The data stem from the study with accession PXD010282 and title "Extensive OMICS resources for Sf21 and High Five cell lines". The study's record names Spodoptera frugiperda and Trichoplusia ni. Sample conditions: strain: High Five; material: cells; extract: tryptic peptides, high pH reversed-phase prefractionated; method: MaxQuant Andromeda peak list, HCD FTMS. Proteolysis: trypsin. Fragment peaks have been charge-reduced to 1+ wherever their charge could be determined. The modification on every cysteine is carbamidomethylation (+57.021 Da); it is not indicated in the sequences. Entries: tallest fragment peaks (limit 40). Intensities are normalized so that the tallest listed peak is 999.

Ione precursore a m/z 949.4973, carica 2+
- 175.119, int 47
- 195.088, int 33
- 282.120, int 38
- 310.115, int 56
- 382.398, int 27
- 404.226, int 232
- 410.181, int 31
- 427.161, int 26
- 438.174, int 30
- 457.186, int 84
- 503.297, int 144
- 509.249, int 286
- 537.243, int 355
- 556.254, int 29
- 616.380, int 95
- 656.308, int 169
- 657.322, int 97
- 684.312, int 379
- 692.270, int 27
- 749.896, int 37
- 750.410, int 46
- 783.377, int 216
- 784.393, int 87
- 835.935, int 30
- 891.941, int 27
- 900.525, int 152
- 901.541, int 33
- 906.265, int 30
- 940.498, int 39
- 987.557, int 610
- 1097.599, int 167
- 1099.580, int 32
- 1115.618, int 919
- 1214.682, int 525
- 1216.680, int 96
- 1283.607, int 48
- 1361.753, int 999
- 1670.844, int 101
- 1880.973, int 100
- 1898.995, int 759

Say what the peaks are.
175.119 (y1); 404.226 (y3); 503.297 (y4); 616.380 (y5); 900.525 (y8); 987.557 (y9); 1115.618 (y10); 1214.682 (y11); 1361.753 (y12); 1670.844 (y15); 835.935 (y15^2); 537.243 (b5); 684.312 (b6); 783.377 (b7); 1097.599 (y10-H2O); 509.249 (a5); 940.498 (precursor-H2O^2); 195.088 (int GH); 310.115 (int DGH); 438.174 (int QDGH); 457.186 (int DGHF)

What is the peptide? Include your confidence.
VQDGHFVQSGNILVTQR
Estimated probability: 99%

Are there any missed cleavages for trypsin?
The peptide contains none.

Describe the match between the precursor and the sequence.
The calculated m/z comes out at 949.4976, for an error of -0.3 ppm.